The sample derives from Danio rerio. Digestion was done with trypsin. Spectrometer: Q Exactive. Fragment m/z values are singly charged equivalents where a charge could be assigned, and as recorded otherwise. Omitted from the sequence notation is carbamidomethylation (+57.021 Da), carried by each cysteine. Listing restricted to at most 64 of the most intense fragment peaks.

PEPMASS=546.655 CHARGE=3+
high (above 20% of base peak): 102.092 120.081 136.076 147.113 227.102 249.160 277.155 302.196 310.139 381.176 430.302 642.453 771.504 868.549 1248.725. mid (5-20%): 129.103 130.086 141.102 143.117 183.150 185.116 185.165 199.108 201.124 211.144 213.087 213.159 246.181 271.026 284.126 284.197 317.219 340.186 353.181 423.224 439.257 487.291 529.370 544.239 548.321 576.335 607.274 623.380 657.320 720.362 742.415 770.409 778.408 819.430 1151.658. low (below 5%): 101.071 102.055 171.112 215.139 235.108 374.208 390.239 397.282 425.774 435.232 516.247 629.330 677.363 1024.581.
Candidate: YLLPPDAPELVLAVK (confidence 99%)
Calculated mass: 1636.9440 Da | Share of listed intensity explained: 78% | Backbone bonds with an ion: 11 of 14 | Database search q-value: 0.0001 | Protein's organism: Danio rerio | Order taken from the database: Y1-L2, P5-A7
Labelled peaks:
147.11 y(1)
246.18 y(2)
317.22 y(3)
430.30 y(4)
529.37 y(5)
642.45 y(6)
771.50 y(7)
868.55 y(8)
1151.66 y(11)
576.34 y(11)²⁺
1248.73 y(12)
277.16 b(2)
390.24 b(3)
487.29 b(4)
770.41 b(7)
129.10 y(1)-H2O
130.09 y(1)-NH3
425.77 y(8)-H2O²⁺
249.16 a(2)
742.42 a(7)
143.12 internal-AV-CO
171.11 internal-AV
183.15 internal-LP-CO
185.17 internal-LV-CO
199.11 internal-PE-CO
211.14 internal-LP
213.09 internal-PD
213.16 internal-LV
227.10 internal-PE
284.13 internal-PDA
284.20 internal-VLA
310.14 internal-PPD
340.19 internal-PEL
381.18 internal-PPDA
397.28 internal-LVLA
423.22 internal-LPPD
439.26 internal-PELV
607.27 internal-PPDAPE
623.38 internal-PELVLA
102.06 immonium E
136.08 immonium Y